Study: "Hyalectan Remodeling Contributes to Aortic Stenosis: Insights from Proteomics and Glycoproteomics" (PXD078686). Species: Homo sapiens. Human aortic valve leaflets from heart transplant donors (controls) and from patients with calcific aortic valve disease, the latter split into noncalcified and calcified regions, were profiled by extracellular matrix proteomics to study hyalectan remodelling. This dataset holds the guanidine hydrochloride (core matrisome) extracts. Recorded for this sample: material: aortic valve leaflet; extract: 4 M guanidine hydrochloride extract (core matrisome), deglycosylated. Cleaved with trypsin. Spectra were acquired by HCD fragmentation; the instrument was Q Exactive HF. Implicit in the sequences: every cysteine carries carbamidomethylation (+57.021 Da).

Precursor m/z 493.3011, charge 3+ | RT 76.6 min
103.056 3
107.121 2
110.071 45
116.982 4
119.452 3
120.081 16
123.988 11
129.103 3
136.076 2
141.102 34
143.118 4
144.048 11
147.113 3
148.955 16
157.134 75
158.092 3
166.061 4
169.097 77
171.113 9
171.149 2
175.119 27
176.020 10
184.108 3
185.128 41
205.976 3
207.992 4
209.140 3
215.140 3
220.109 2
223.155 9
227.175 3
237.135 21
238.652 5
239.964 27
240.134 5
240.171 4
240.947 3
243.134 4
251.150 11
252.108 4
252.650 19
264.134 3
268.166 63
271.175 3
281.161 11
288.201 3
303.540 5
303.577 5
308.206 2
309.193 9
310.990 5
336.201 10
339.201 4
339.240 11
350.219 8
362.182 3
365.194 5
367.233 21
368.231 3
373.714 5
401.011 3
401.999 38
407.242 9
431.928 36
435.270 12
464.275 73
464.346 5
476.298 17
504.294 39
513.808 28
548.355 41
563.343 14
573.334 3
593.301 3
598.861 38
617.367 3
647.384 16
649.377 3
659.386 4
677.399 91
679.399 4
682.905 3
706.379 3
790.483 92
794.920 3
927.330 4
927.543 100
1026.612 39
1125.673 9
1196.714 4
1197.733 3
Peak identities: 110.071 is Imm-H | 120.081 is Imm-F | 141.102 is int. AP-CO | 143.118 is int. AV-CO | 157.134 is a2 | 158.092 is y1-NH3 | 169.097 is int. AP | 171.113 is int. AV | 175.119 is y1 | 185.128 is b2 | 209.140 is int. VH-CO | 215.140 is int. IE-CO | 223.155 is int. HI-CO | 237.135 is int. VH | 240.134 is int. APA | 243.134 is int. IE | 251.150 is int. HI | 268.166 is int. PAV | 271.175 is y2-NH3 | 288.201 is y2 | 336.201 is int. VVH | 339.201 is y5^2 | 350.219 is int. VHI | 367.233 is int. PAVV | 407.242 is int. AVVH | 431.928 is y11^3 | 435.270 is y3 | 464.275 is y7^2 | 504.294 is int. PAVVH | 513.808 is y8^2 | 548.355 is y4 | 563.343 is y9^2 | 598.861 is y10^2 | 647.384 is y11^2 | 659.386 is y5-H2O | 677.399 is y5 | 682.905 is y12^2 | 790.483 is y6 | 927.543 is y7 | 1026.612 is y8 | 1125.673 is y9 | 1196.714 is y10
Peptide call: IAPAVVHIELFLR
ID confidence: 99%
Also possible: nothing close
Elemental formula: C71H116N18O16
Calculated monoisotopic mass: 1476.8817 Da
Share of listed intensity explained: 79%
Bond coverage: 12 of 12
Organism: Homo sapiens
Residues the ladder does not order: none